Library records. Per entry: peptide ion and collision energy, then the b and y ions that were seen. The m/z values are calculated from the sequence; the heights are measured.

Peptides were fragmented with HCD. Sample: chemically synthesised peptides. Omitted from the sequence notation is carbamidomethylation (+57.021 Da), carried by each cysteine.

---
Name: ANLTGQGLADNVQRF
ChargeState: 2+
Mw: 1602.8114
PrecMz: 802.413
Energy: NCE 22
masses: [1019.527, 849.421, 1204.607, 400.219, 709.873, 186.087, 778.384, 719.873, 450.246, 653.331, 299.171, 322.187, 1305.655, 663.357, 585.299, 755.405, 962.505, 1147.585, 457.241, 549.314, 826.442, 1154.580, 642.321, 602.807, 941.469, 1282.639, 766.894, 1055.512, 1418.739, 574.296, 166.086]
heights: [100, 90, 72, 62, 58, 57, 56, 55, 49, 47, 46, 45, 37, 32, 31, 24, 23, 21, 17, 15, 13, 13, 13, 11, 10, 8, 7, 4, 3, 3, 1]
annotation: ["y9", "y7", "y11", "b4", "y13(2+)", "b2", "y6", "b14(2+)", "y3", "y12(2+)", "b3", "y2", "y12", "y5", "b6", "b8", "y8", "y10", "b5", "y4", "b9", "b12", "b7", "y11(2+)", "b10", "b13", "y14(2+)", "b11", "y13", "y10(2+)", "y1"]

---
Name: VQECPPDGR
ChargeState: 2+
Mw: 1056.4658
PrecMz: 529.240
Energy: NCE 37
masses: [541.273, 232.140, 830.346, 228.134, 701.304, 444.220, 271.140, 347.167, 357.177, 175.119, 958.405, 351.155, 222.614, 517.208]
heights: [100, 92, 89, 56, 50, 23, 22, 19, 18, 6, 4, 4, 1, 1]
annotation: ["y5", "y2", "y7", "b2", "y6", "y4", "y5(2+)", "y3", "b3", "y1", "y8", "y6(2+)", "y4(2+)", "b4"]

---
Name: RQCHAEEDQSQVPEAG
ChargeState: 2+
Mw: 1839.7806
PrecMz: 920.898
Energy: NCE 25
masses: [373.172, 1468.623, 734.815, 685.281, 1369.555, 883.382, 847.863, 1026.406, 472.240, 782.336, 621.252, 577.736, 1154.464, 911.379, 783.342, 653.294, 582.257, 1241.496, 815.389, 276.119]
heights: [100, 83, 65, 53, 14, 12, 12, 8, 8, 5, 5, 4, 4, 3, 3, 3, 3, 2, 2, 2]
annotation: ["y4", "b12", "b12(2+)", "b11(2+)", "b11", "b15(2+)", "b14(2+)", "b8", "y5", "b6", "b10(2+)", "b9(2+)", "b9", "b7", "b13(2+)", "b5", "b4", "b10", "y8", "y3"]

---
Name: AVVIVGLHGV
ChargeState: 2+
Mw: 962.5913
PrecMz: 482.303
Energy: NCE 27
masses: [581.341, 171.113, 270.181, 694.425, 793.493, 482.272, 312.167, 383.265, 397.250, 425.251, 347.716, 291.174, 175.108, 539.355, 446.784, 892.561, 118.086, 789.498, 652.439, 846.520]
heights: [100, 93, 82, 64, 64, 63, 40, 31, 14, 6, 4, 2, 2, 1, 1, 1, 1, 1, 1, 1]
annotation: ["y6", "b2", "b3", "y7", "y8", "y5", "y3", "b4", "y8(2+)", "y4", "y7(2+)", "y6(2+)", "y2", "b6", "y9(2+)", "y9", "y1", "b8", "b7", "b9"]

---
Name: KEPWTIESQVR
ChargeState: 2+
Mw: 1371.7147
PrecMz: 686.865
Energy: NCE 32
masses: [1115.584, 832.452, 558.296, 731.405, 618.321, 1018.532, 489.278, 1244.627, 258.145, 175.119, 509.769, 274.187, 541.277, 402.246, 622.817, 355.198, 642.325, 1099.542, 755.409, 884.451, 971.483]
heights: [100, 86, 71, 34, 34, 27, 22, 12, 11, 10, 3, 3, 3, 2, 2, 2, 1, 1, 1, 1, 1]
annotation: ["y9", "y7", "y9(2+)", "y6", "y5", "y8", "y4", "y10", "b2", "y1", "y8(2+)", "y2", "b4", "y3", "y10(2+)", "b3", "b5", "b9", "b6", "b7", "b8"]

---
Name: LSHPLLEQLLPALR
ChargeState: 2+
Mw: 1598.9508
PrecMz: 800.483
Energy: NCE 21
masses: [1262.783, 700.425, 338.182, 456.293, 1144.672, 631.895, 939.562, 1031.588, 569.377, 661.403, 790.446, 810.520, 175.119, 1052.646, 918.504, 743.941, 682.461, 548.319, 1425.846, 1165.730]
heights: [100, 90, 80, 65, 50, 34, 19, 16, 15, 14, 14, 12, 12, 9, 8, 8, 7, 4, 4, 3]
annotation: ["y11", "y12(2+)", "b3", "y4", "b10", "y11(2+)", "y8", "b9", "y5", "b6", "b7", "y7", "y1", "y9", "b8", "y13(2+)", "y6", "b5", "b13", "y10"]

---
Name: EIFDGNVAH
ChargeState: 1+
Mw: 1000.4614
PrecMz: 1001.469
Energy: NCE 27
masses: [497.247, 156.077, 227.114, 775.362, 676.294, 759.342, 326.182, 612.274, 846.399, 440.225, 505.229, 243.134, 562.251]
heights: [100, 81, 72, 69, 49, 43, 38, 33, 31, 18, 13, 11, 11]
annotation: ["y5", "y1", "y2", "b7", "b6", "y7", "y3", "y6", "b8", "y4", "b4", "b2", "b5"]

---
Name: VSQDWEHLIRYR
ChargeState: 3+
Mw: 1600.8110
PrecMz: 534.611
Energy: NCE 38
masses: [586.820, 751.879, 429.259, 644.333, 708.363, 493.780, 175.119, 494.283, 187.108, 338.182, 360.729, 607.367, 857.510, 720.452, 304.187, 986.553, 714.357, 1172.632, 247.645, 1287.659]
heights: [100, 76, 47, 43, 23, 19, 18, 12, 10, 9, 5, 5, 5, 4, 2, 1, 1, 1, 1, 1]
annotation: ["y8(2+)", "y11(2+)", "y6(2+)", "y9(2+)", "y10(2+)", "y7(2+)", "y1", "y3", "b2", "y2", "y5(2+)", "y4", "y6", "y5", "y4(2+)", "y7", "b11(2+)", "y8", "y3(2+)", "y9"]

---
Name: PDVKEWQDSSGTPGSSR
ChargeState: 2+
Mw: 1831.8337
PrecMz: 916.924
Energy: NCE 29
masses: [503.257, 810.884, 1264.555, 1393.598, 835.390, 950.417, 761.350, 213.087, 312.155, 1078.476, 440.250, 569.293, 175.119, 998.458, 1330.591]
heights: [100, 90, 79, 70, 69, 63, 59, 51, 42, 42, 37, 33, 31, 24, 23]
annotation: ["y5", "y15(2+)", "y12", "y13", "y9", "y10", "y14(2+)", "b2", "b3", "y11", "b4", "b5", "y1", "b8", "b12"]

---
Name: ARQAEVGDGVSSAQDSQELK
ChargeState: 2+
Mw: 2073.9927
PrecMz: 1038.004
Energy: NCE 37
masses: [827.401, 1471.677, 983.490, 556.284, 884.422, 147.113, 260.197, 1228.592, 1157.555, 604.330, 712.374, 1356.650, 1070.522, 517.298]
heights: [100, 36, 36, 31, 29, 24, 22, 22, 12, 12, 12, 12, 11, 10]
annotation: ["b8", "b15", "b10", "b5", "b9", "y1", "y2", "b13", "b12", "y5", "b7", "b14", "b11", "y4"]

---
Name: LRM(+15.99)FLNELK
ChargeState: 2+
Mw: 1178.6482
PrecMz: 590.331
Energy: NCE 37
masses: [147.113, 260.197, 920.466, 791.423, 677.380, 564.296, 460.737, 270.192, 396.215, 503.282, 1033.550, 763.435, 389.239, 382.221, 417.228, 616.366, 339.194, 910.470, 282.652, 533.789]
heights: [100, 71, 70, 37, 26, 18, 14, 10, 10, 10, 8, 8, 6, 6, 4, 4, 3, 3, 2, 1]
annotation: ["y1", "y2", "b7", "b6", "b5", "b4", "b7(2+)", "b2", "b6(2+)", "y4", "b8", "y6", "y3", "y6(2+)", "b3", "y5", "b5(2+)", "y7", "b4(2+)", "y8(2+)"]

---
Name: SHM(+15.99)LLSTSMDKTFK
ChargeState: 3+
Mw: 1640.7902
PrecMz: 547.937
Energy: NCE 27
masses: [225.098, 709.357, 856.423, 485.218, 769.391, 598.302, 638.351, 428.715, 147.113, 522.755, 1044.503, 479.239, 635.839, 372.134, 957.471, 685.334, 385.199, 343.171, 579.297, 523.324, 395.229, 262.166, 748.350, 294.181, 674.815, 299.655, 873.413, 319.679]
heights: [100, 91, 73, 57, 55, 49, 45, 44, 40, 32, 32, 31, 29, 27, 26, 24, 24, 14, 14, 14, 14, 14, 13, 7, 6, 5, 5, 4]
annotation: ["b2", "y12(2+)", "y7", "b4", "y6", "b5", "y5", "y7(2+)", "y1", "y9(2+)", "y9", "y8(2+)", "y11(2+)", "b3", "y8", "b6", "y6(2+)", "b6(2+)", "y10(2+)", "y4", "y3", "y4(2+)", "b13(2+)", "y2", "b12(2+)", "b5(2+)", "b8", "y5(2+)"]

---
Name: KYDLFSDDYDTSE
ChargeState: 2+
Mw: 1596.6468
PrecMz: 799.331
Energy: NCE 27
masses: [235.092, 148.060, 1262.521, 667.345, 984.431, 1147.494, 520.277, 1363.569, 682.288, 336.140, 869.404, 407.193, 754.377, 451.167, 1450.601, 631.764, 292.166, 931.316, 844.284, 614.230, 1078.385, 492.719]
heights: [100, 39, 38, 34, 27, 21, 17, 17, 16, 16, 12, 9, 8, 5, 4, 4, 4, 4, 3, 2, 2, 1]
annotation: ["y2", "y1", "b10", "b5", "b8", "b9", "b4", "b11", "b11(2+)", "y3", "b7", "b3", "b6", "y4", "b12", "b10(2+)", "b2", "y8", "y7", "y5", "y9", "b8(2+)"]